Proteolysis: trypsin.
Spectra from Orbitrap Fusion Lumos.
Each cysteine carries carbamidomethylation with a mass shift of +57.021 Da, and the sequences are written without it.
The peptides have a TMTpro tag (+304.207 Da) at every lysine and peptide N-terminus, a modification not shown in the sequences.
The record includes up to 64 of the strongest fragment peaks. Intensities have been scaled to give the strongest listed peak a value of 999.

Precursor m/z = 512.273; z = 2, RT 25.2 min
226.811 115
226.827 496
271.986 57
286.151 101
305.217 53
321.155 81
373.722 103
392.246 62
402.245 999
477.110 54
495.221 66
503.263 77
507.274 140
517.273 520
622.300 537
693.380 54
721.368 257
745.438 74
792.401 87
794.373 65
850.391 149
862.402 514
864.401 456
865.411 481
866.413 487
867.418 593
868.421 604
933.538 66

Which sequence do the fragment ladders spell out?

The uncharged mass of the precursor at m/z 512.273 (2+) is 1022.531 Da.

b series read N-terminus first; origin at a proton (1.007):
b1 392.246: +391.239 = S with the terminal +304.21
b2 507.274: +115.028 = D
b3 622.300: +115.026 = D
b4 721.368: +99.068 = V
b5 792.401: +71.033 = A
Spacing between the final b ion and MH+ minus water: 213.13 = possibly G + R, or N + V

That gives SDDVA{213.13}; these steps do not settle the rest.

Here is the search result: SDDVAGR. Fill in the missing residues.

The gap of 213.13 is GR, calculated 213.123.
Whole peptide: calculated 1022.532 Da, measured 1022.531.

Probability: 99%
Fragment assignments: 402.25 y4, 622.30 b3, 517.27 y5, 721.37 b4, 507.27 b2, 286.15 y3-NH3, 792.40 b5, 503.26 precursor-H2O^2, 392.25 b1